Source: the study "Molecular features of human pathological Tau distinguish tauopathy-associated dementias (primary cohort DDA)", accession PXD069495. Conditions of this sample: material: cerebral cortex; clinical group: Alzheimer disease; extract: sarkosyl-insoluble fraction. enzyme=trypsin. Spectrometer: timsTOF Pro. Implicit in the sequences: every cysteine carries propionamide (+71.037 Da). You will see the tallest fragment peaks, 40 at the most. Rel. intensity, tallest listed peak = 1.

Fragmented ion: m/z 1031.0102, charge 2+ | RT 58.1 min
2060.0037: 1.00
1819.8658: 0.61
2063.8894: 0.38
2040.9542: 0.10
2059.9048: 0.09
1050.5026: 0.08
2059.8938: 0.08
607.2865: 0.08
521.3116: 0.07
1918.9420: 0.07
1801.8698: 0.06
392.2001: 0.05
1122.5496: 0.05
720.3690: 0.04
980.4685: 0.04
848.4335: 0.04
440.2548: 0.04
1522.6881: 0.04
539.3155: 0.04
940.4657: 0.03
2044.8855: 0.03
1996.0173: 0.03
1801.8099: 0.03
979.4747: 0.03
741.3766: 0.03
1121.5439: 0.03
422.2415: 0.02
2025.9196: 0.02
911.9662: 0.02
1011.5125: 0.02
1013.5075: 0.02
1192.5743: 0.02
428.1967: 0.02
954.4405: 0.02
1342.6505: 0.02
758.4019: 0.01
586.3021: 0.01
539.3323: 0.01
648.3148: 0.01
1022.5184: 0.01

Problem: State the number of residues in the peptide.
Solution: Residues: 20.

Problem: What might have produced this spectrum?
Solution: {"AAVPTVSDQAAAMQLSQCAK": 0.99}

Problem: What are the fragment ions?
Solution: 392.2001 y3 | 422.2415 b5-H2O | 440.2548 b5 | 521.3116 b6-H2O | 539.3155 b6 | 607.2865 y5 | 720.3690 y6 | 741.3766 b8 | 848.4335 y7 | 940.4657 b10 | 979.4747 y8 | 1011.5125 b11 | 1050.5026 y9 | 1121.5439 y10 | 1192.5743 y11 | 1522.6881 y14 | 1801.8698 y17-H2O | 1819.8658 y17 | 1918.9420 y18

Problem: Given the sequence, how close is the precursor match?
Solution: Referenced to the computed m/z of 1031.0088, the error is +1.4 ppm.

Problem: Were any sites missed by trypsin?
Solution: There are none.

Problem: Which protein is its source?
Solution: Talin-2 (TLN2, Q9Y4G6), residues 1008 to 1027.

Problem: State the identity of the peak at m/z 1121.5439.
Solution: Ion y10 is the peak at m/z 1121.5439: the last 10 residues (AAMQLSQCAK), charge 1+.